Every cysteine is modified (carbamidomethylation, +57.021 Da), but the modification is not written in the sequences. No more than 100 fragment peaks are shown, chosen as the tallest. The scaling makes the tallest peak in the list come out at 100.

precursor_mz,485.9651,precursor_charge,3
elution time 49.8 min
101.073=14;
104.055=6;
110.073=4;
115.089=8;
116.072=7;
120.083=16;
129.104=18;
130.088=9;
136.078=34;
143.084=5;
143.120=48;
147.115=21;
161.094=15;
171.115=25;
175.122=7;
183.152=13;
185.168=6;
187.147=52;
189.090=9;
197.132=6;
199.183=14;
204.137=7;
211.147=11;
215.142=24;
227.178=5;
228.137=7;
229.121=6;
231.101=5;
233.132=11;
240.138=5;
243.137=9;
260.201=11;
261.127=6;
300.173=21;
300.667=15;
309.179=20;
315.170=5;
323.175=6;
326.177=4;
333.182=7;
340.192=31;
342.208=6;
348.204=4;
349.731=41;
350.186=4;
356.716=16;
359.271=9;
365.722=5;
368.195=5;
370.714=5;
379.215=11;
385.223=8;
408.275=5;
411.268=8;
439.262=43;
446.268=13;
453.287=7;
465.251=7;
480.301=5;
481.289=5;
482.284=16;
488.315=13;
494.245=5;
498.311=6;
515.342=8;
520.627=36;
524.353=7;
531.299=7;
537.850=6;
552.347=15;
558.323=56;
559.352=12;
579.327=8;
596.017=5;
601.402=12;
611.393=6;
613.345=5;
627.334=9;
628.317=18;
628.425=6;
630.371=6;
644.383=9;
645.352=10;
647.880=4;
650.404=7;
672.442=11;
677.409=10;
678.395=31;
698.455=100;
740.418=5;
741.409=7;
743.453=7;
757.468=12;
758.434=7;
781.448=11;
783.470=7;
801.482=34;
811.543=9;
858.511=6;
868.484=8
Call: QKQPYLPLEVIK 0.99
Molecular formula: C69H114N16O18; Precursor error: +16.3 ppm; Share of listed intensity explained: 39%; Bonds covered: 9 of 11; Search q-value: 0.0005; Measured neutral mass: 1454.873 Da; Order not fixed by the main ion series: Q1-Q3
Peaks accounted for: [(147.115, "y1"), (260.201, "y2"), (359.271, "y3"), (488.315, "y4"), (601.402, "y5"), (698.455, "y6"), (349.731, "y6++"), (811.543, "y7"), (385.223, "b3"), (482.284, "b4"), (645.352, "b5"), (323.175, "b5++"), (758.434, "b6"), (129.104, "y1-H2O"), (130.088, "y1-NH3"), (240.138, "b2-NH3"), (120.083, "b2-H2O++"), (368.195, "b3-NH3"), (465.251, "b4-NH3"), (233.132, "b4-NH3++"), (627.334, "b5-H2O"), (628.317, "b5-NH3"), (740.418, "b6-H2O"), (741.409, "b6-NH3"), (370.714, "b6-H2O++"), (101.073, "a1"), (340.192, "PLE internal"), (342.208, "LEV internal"), (439.262, "PLEV internal"), (552.347, "PLEVI internal"), (136.078, "immonium Y")]
Apparently also in the isolation window: AVELLLEGK [z=2] - b2 171.115, y2 204.137, y3 333.182, y4 446.268, y5 559.352, y6 672.442, y7 801.482

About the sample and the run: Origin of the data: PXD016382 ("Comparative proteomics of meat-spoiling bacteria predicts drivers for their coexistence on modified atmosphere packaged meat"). Sample conditions: material: bacterial cells; medium: meat simulation medium; time: exponential growth phase. The digest was prepared with trypsin. Recorded with HCD fragmentation (instrument: Q Exactive HF-X).